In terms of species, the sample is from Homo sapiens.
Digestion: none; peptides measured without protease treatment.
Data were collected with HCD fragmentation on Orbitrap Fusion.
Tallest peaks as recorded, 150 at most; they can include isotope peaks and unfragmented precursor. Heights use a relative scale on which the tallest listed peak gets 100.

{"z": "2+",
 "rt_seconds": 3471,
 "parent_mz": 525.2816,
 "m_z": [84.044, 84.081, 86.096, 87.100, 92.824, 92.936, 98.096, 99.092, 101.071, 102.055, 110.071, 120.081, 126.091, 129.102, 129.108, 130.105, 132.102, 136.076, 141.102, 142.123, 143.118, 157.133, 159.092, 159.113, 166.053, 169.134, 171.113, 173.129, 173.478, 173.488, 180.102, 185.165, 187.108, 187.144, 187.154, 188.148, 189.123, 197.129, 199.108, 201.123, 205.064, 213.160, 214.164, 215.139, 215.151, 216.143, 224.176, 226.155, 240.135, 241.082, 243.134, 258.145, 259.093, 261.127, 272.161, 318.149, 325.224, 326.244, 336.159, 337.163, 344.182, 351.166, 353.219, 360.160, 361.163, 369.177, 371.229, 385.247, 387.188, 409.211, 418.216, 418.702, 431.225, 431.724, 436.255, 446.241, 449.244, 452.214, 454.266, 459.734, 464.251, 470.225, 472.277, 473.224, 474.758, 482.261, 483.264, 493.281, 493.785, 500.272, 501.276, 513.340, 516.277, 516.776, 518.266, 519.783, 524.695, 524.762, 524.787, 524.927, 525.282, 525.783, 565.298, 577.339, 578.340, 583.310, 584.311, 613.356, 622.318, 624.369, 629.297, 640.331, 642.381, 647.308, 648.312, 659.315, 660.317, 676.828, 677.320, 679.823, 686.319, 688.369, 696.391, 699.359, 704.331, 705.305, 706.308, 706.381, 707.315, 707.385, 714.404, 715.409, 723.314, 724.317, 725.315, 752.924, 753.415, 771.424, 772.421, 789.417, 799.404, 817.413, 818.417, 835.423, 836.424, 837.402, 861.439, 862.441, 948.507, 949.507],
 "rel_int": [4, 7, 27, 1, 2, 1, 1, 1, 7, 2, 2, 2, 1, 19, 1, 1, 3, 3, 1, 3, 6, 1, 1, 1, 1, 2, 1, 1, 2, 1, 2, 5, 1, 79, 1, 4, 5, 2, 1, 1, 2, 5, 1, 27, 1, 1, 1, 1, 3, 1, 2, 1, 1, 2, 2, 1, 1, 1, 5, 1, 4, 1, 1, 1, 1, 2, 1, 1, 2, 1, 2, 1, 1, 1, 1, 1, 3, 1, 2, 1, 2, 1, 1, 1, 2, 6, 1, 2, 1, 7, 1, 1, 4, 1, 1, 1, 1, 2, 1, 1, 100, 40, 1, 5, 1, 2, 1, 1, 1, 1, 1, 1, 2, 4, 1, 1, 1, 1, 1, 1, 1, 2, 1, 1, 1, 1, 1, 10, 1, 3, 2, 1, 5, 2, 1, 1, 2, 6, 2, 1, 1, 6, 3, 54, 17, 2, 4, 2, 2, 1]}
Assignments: y1 at 132.102, y2 at 189.123, y3 at 336.159, y4 at 449.244, y5 at 577.339, y6 at 706.381, y7 at 835.423, y7^2+ at 418.216, y8 at 948.507, y8^2+ at 474.758, b2 at 215.139, b3 at 344.182, b4 at 473.224, b6 at 714.404, b7 at 861.439, b7^2+ at 431.225, b8^2+ at 459.734, y2-H2O at 171.113, y3-CH4SO at 272.161, y3-H2O at 318.149, y4-CH4SO at 385.247, y5-CH4SO at 513.340, y6-CH4SO at 642.381, y6-H2O at 688.369, y7-CH4SO at 771.424, y7-H2O at 817.413, y7-H2O^2+ at 409.211, b2-H2O at 197.129, b5-H2O at 583.310, b6-H2O at 696.391, a2 at 187.144, precursor-CH4SO^2+ at 493.281, precursor-H2O^2+ at 516.277, precursor^2+ at 525.282, int M(ox)G at 205.064, int EK-H2O at 240.135, int EE-H2O at 241.082, int LE at 243.134, int EK at 258.145, int EE at 259.093, int IM(ox) at 261.127, int EKI-H2O at 353.219, int EEK-H2O at 369.177, int EKI at 371.229, int EEK at 387.188, int KIM(ox)G at 446.241, int LEEK at 500.272, int EKIM(ox) at 518.266, E-H2O immonium at 84.044, K-NH3 immonium at 84.081, L/I immonium at 86.096, E immonium at 102.055, L/I immonium isotope at 87.100, a2 isotope at 188.148, b2 isotope at 216.143, y3 isotope at 337.163, b7^2+ isotope at 431.724, precursor-CH4SO^2+ isotope at 493.785, int LEEK isotope at 501.276, precursor-H2O^2+ isotope at 516.776, precursor^2+ isotope at 525.783, y5 isotope at 578.340, b5-H2O isotope at 584.311, y6 isotope at 707.385, b6 isotope at 715.409, y7-CH4SO isotope at 772.421, y7-H2O isotope at 818.417, y7 isotope at 836.424, b7 isotope at 862.441, y8 isotope at 949.507
Plausible peptides:
* TLEEKIM(ox)GL: 99%
Modifications: oxidation on M7 | Elemental formula: C45H80N10O16S | Precursor error: +1.1 ppm | Explained intensity: 79% | Bond coverage: 8 of 8 | Organism: Homo sapiens | Measured neutral mass: 1048.549 Da | Order taken from the database: none